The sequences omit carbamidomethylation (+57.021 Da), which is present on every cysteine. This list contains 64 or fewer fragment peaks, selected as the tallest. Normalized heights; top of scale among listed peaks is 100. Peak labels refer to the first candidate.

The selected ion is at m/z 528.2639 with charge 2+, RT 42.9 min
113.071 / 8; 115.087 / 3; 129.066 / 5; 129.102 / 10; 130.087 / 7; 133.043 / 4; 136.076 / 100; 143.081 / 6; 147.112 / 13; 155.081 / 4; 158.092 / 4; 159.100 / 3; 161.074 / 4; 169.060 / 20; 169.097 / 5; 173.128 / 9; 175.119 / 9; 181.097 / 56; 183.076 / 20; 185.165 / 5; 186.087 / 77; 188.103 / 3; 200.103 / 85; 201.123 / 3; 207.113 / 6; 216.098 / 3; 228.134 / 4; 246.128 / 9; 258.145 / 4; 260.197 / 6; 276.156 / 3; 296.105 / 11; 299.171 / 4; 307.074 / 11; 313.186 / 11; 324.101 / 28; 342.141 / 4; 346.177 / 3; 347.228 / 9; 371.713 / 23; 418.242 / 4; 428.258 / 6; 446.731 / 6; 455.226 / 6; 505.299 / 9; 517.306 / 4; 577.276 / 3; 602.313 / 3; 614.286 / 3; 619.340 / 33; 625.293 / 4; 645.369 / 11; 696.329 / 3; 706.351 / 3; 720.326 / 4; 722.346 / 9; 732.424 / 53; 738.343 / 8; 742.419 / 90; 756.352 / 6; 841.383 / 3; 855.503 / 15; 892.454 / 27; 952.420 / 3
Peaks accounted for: 147.112 [y1 +K], 260.197 [y2 +I], 347.228 [y3 +S], 505.299 [y5 +SA], 619.340 [y6 +N], 732.424 [y7 +I], 892.454 [y8 +C], 446.731 [y8^2], 324.101 [b2 +YC], 129.102 [y1-H2O], 130.087 [y1-NH3], 201.123 [y4-NH3^2], 602.313 [y6-NH3], 296.105 [a2], 133.043 [immonium C(cam)], 136.076 [immonium Y]
Call: YCINSASIK (prob. 0.99)
Chemical formula: C45H74N12O15S | Mass error: +1.4 ppm | Cleavages seen: 7 of 8 | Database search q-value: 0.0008 | Precursor neutral mass: 1054.513 Da

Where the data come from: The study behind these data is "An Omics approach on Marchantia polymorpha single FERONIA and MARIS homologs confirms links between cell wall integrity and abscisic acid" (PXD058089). Sample: Marchantia polymorpha. Thalli with rhizoids ground, urea/DTT extraction, chloroform-methanol precipitation, trypsin digest; pooled library SCX StageTip fractionation; EASY-nLC 1200 C18 nanoLC, Q Exactive Plus, data-dependent Top15 HCD. Sample details: run type: fraction series; material: thallus with rhizoids; pooled conditions: Tak-1, Tak-2, Mpfer-1, Mpmri-1; extract: strong cation exchange fractionation; fraction: SCX fraction 5. For digestion, trypsin was used. Fragmentation: HCD; instrument: Q Exactive Plus.